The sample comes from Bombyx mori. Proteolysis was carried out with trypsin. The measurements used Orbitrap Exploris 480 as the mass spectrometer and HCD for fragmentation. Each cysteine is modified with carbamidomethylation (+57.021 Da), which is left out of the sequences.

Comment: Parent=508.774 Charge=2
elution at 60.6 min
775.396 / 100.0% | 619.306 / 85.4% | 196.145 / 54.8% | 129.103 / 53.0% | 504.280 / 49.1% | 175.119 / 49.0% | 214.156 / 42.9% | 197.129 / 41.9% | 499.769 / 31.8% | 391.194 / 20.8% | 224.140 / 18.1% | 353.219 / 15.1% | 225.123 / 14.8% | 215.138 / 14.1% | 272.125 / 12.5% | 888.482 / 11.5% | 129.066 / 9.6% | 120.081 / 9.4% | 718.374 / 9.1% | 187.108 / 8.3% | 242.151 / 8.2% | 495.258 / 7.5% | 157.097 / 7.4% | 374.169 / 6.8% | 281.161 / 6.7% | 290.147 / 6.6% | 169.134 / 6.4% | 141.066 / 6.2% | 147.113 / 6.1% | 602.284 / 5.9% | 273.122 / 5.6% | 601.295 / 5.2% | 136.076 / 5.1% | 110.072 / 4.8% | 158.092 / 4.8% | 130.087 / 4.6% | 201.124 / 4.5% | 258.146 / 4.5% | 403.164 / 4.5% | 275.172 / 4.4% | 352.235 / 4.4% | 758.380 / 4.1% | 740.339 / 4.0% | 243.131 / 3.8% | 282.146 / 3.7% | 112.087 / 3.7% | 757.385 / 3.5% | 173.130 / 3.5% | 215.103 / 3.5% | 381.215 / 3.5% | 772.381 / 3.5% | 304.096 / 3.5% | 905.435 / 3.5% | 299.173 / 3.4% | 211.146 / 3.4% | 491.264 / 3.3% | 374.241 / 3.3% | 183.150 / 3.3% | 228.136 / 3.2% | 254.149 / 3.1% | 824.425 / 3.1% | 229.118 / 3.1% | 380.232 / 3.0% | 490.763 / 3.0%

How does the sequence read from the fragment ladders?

The precursor at m/z 508.774, charge 2+, has a neutral mass of 1015.533 Da.

Take water plus a proton (19.018) as the start and read the y series from the C-terminus:
y1 175.119: +156.101 = R
y2 290.147: +115.028 = D
y3 391.194: +101.047 = T
y4 504.280: +113.086 = L/I
y5 619.306: +115.026 = D
y6 718.374: +99.068 = V
y7 775.396: +57.022 = G
y8 888.482: +113.086 = L/I
The gap from the last y ion to the whole peptide (MH+) is 128.06, which corresponds to Q

b ladder (N-terminus first), start = proton (1.007):
b2 242.151: +241.144 = a gap that may be L/I + Q (this step gives no order)
b3 299.173: +57.022 = G

The match is QLGVDLTDR (calculated mass 1015.530 Da). The mass differences alone cannot distinguish L from I.

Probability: 99%
Fragment annotation:
112.087	Imm-R-17
129.103	GV-28 internal
157.097	GV internal
158.092	y1-17
175.119	y1
187.108	VD-28 internal
197.129	LT-18 internal
201.124	DL-28 internal
214.156	a2
215.103	VD internal
215.138	LT internal
224.140	b2-18
225.123	b2-17
229.118	DL internal
242.151	b2
272.125	GVD internal
273.122	y2-17
281.161	b3-18
282.146	b3-17
290.147	y2
299.173	b3
374.169	y3-17
380.232	b4-18
381.215	b4-17
391.194	y3
495.258	b5-18
499.769	precursor-18(2+)
504.280	y4
601.295	y5-18
602.284	y5-17
619.306	y5
718.374	y6
757.385	y7-18
775.396	y7
824.425	b8-18
888.482	y8